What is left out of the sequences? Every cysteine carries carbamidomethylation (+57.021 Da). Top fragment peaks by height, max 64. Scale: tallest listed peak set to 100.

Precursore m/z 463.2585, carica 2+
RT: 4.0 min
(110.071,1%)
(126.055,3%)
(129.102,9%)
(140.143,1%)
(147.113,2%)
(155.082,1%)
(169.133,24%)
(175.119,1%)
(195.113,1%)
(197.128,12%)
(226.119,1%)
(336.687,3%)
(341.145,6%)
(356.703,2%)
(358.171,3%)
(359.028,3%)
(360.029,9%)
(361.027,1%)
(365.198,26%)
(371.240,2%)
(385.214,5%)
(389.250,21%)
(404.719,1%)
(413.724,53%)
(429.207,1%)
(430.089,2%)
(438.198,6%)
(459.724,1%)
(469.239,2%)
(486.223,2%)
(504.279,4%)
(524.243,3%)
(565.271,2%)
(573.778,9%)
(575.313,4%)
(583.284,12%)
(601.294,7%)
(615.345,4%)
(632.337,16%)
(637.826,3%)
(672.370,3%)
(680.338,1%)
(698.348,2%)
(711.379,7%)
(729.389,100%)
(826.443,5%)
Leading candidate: VPNK[GG]EPK (prob. 65%); else VPNKEPK[GG] (prob. 25%)
The site of the modification is ambiguous.
Protein match: Methylcytosine dioxygenase TET1 (Tet1, Q3URK3); Position in protein: 845-851; Taxon: Mus musculus; Neutral mass: 924.502 Da
Marked peaks (best match): y1 (147.113) | y4 (615.345) | y5 (729.389) | y5++ (365.198) | y6 (826.443) | y6++ (413.724) | b2 (197.128) | y1-H2O (129.102) | y5-H2O (711.379) | y6-H2O++ (404.719) | a2 (169.133) | int(K[GG]EP) (469.239) | int(PNK[GG]E) (583.284) | int(PNK[GG]EP) (680.338)

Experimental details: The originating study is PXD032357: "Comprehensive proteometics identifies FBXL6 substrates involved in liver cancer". Organism: Mus musculus. Experimental condition: material: liver tissue; health: hepatocellular carcinoma. The digesting enzyme was trypsin. Fragmentation: HCD; instrument: Orbitrap Fusion.